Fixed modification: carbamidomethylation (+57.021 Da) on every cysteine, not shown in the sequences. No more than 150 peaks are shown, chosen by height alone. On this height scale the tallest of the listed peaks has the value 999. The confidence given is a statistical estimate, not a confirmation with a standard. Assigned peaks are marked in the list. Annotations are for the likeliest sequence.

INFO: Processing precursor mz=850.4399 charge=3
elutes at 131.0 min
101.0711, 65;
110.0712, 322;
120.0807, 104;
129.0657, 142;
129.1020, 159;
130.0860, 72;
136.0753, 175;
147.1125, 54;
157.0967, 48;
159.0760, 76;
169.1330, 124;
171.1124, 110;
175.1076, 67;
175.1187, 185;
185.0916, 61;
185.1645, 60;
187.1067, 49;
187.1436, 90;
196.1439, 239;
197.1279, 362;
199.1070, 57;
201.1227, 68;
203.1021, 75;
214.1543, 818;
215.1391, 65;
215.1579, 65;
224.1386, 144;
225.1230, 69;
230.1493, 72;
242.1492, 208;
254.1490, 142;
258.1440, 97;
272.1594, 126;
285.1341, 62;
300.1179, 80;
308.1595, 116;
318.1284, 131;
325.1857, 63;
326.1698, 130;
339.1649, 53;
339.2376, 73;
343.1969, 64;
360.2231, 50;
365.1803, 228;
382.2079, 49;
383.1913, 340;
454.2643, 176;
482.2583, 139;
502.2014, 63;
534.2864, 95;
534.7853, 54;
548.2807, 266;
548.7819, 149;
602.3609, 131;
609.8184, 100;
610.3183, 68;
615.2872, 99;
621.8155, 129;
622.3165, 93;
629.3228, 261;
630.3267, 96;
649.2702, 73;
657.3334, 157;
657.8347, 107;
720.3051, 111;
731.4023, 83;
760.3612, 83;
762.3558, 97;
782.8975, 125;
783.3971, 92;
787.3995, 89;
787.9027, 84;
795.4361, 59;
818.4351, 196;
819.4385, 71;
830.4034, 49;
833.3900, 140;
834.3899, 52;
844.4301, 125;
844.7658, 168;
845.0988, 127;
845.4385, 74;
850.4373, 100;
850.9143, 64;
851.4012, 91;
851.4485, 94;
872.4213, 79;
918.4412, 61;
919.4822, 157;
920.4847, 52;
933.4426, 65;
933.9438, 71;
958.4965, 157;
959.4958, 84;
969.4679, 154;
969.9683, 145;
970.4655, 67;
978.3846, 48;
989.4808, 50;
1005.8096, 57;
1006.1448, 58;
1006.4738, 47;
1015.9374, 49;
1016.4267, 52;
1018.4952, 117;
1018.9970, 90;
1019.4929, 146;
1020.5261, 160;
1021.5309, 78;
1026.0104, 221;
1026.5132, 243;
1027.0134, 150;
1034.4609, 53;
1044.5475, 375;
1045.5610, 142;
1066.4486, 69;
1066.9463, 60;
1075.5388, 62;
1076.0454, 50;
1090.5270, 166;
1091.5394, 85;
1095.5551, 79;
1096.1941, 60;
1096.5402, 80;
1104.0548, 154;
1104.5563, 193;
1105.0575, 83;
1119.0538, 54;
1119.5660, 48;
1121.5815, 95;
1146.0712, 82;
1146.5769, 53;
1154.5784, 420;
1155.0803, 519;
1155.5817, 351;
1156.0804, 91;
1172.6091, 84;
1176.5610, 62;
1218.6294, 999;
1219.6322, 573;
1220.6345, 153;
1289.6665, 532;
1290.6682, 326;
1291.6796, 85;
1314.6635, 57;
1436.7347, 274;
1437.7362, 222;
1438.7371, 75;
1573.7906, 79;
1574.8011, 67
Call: no reliable match

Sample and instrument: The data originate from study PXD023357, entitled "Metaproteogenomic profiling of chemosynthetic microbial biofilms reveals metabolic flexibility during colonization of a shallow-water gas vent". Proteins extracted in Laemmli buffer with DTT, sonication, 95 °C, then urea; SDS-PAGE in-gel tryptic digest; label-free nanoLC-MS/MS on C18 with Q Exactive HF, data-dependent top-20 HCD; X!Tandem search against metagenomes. The sample: organism: microbial mat metagenome (Epsilon- and Gammaproteobacteria); material: filamentous microbial biofilm; setting: shallow-water marine gas vent, about 3 m depth; extract: total protein, Laemmli buffer and urea, in-gel trypsin digest; method: label-free nanoLC-MS/MS, C18, Q Exactive HF, data-dependent acquisition. Protein digestion was performed with trypsin.